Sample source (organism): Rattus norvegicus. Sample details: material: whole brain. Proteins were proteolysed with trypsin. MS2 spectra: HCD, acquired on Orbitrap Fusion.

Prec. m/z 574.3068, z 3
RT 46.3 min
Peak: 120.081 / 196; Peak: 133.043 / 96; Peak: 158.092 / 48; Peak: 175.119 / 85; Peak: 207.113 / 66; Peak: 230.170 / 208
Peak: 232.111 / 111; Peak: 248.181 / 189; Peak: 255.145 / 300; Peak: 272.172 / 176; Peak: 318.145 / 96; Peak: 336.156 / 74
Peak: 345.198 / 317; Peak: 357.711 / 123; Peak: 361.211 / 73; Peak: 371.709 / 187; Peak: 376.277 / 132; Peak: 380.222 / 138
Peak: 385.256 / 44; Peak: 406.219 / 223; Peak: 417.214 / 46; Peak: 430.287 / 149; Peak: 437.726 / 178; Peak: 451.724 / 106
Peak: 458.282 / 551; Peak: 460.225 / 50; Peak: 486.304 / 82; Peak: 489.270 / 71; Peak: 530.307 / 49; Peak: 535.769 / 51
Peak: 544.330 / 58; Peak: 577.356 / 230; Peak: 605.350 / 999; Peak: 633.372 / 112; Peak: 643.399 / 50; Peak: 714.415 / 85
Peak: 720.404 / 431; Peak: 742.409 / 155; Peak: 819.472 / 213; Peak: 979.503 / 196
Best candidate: [+229.1629]-DLFHC[+57.0215]VSFTIPR (prob. 65%); [+229.1629]-DLFHC[+57.0215]VSFTLPR (prob. 35%)
Fragment assignments (best match): 175.119 y1, 272.172 y2, 385.256 y3, 486.304 y4, 633.372 y5, 720.404 y6, 819.472 y7, 979.503 y8, 345.198 b1, 458.282 b2, 605.350 b3, 742.409 b4, 371.709 b4^2, 451.724 b5^2, 158.092 y1-NH3, 255.145 y2-NH3, 535.769 b7-H2O^2, 430.287 a2, 577.356 a3, 714.415 a4, 318.145 internal SFT-H2O, 336.156 internal SFT, 120.081 F immonium, 133.043 C(cam) immonium, 230.170 cleaved tag